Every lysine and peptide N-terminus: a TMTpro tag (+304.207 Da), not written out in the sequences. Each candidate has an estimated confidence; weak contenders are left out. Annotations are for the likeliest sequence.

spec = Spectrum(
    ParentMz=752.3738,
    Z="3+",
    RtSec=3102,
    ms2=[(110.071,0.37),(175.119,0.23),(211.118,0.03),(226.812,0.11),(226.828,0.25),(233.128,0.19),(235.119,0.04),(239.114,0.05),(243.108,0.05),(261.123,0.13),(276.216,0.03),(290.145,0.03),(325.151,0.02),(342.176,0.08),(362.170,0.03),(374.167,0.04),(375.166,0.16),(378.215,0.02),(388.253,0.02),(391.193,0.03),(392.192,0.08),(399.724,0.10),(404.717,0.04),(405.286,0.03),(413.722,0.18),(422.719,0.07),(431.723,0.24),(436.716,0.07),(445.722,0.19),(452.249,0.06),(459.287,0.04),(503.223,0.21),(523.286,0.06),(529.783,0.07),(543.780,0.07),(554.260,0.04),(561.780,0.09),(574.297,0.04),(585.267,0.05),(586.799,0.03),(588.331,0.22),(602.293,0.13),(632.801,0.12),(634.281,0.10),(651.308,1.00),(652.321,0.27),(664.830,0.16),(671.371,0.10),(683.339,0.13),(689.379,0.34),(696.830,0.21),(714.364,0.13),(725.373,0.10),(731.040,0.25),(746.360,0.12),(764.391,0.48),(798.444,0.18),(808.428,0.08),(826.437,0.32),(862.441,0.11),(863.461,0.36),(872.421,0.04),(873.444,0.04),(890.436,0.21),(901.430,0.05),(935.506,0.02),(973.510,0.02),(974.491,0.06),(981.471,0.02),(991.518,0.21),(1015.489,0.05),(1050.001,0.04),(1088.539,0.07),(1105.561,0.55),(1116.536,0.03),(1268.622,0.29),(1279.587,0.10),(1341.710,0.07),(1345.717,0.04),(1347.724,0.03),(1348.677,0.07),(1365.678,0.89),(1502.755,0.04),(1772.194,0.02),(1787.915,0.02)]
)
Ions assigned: y1 +R at 175.119; y2 +D at 290.145; y3 +T at 391.193; y4 +Y at 554.260; y5 +P at 651.308; y6 +I at 764.391; y7 +V at 863.461; y8 +Q at 991.518; y9 +N at 1105.561; y10 +Y at 1268.622; y11 +P at 1365.678; y11²⁺ at 683.339; b1 +M(ox) at 452.249; b2 +A at 523.286; b5 +ETH at 890.436; b5²⁺ at 445.722; b8²⁺ +PYN at 632.801; b9²⁺ +Q at 696.830; b10²⁺ +V at 746.360; y3-NH3 at 374.167; y5-NH3 at 634.281; y8-H2O at 973.510; y8-NH3 at 974.491; y9-NH3 at 1088.539; b2-CH4SO at 459.287; b3-CH4SO at 588.331; b4-CH4SO at 689.379; b5-CH4SO at 826.437; b5-H2O at 872.421; b5-H2O²⁺ at 436.716; a5 at 862.441; prec-CH4SO³⁺ at 731.040; int. TH-CO at 211.118; int. PY-CO at 233.128; int. HP at 235.119; int. TH at 239.114; int. NQ at 243.108; int. PY at 261.123; int. NQV at 342.176; int. PYT at 362.170; int. PYN at 375.166; int. PYNQ at 503.223; int. PYNQV at 602.293; Imm-H at 110.071
Peptide matches:
* M(ox)AETHPYNQVIPYTDR	high
Formula: C93[13C]7H152N24[15N]2O31S | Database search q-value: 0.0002 | Taxon: Bdellovibrio bacteriovorus | Order taken from the database: E3-H5

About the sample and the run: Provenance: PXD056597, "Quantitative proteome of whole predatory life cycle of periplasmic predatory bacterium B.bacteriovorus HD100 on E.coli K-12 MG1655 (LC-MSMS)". Sample source (organism): Bdellovibrio bacteriovorus HD100. The sample: strain: HD100 and K-12 MG1655; material: cell pellet; genotype: wild type; medium: Ca/HEPES buffer. The proteins underwent trypsin digestion. Measurements were performed with Orbitrap Fusion Lumos as the instrument.